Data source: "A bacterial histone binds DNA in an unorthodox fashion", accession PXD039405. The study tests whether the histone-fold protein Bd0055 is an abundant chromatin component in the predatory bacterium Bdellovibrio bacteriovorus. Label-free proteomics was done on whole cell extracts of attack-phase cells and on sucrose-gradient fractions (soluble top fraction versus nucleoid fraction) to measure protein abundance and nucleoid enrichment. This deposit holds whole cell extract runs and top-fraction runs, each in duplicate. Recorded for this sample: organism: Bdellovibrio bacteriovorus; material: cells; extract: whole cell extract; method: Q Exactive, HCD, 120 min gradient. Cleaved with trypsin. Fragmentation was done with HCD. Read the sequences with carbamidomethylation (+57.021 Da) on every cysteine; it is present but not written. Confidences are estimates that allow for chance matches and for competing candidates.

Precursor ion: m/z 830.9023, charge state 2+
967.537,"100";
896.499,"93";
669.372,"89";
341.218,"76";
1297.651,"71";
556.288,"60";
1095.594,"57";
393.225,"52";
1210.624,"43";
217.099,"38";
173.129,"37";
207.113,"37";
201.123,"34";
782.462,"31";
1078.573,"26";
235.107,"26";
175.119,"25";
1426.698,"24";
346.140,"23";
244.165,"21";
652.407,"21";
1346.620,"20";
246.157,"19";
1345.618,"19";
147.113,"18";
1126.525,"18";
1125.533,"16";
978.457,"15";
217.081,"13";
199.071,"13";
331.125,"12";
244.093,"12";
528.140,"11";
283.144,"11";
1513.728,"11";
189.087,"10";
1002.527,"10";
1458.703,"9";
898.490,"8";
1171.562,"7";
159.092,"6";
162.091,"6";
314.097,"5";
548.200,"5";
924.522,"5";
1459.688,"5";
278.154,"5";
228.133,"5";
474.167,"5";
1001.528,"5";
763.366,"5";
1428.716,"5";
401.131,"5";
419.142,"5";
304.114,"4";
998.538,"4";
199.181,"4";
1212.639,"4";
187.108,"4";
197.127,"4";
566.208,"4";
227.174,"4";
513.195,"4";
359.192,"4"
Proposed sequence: FSESDQANILYFAR
Match confidence: moderate
Other contenders: FSESDQANLLYFAR - very low
Leucine and isoleucine cannot be told apart here.
Annotation (first sequence): 175.119 y1, 189.087 int SE-CO, 199.071 int SE-H2O, 199.181 int IL-CO, 207.113 a2, 217.081 int SE, 217.099 b2-H2O, 227.174 int IL, 228.133 int NI, 235.107 b2, 244.093 int DQ, 246.157 y2, 304.114 int SES, 331.125 int SDQ, 341.218 int NIL, 346.140 b3-H2O, 393.225 y3, 419.142 int SESD, 548.200 b5-H2O, 556.288 y4, 566.208 b5, 669.372 y5, 782.462 y6, 896.499 y7, 967.537 y8, 1078.573 y9-NH3, 1095.594 y9, 1210.624 y10, 1297.651 y11, 1426.698 y12, 1513.728 y13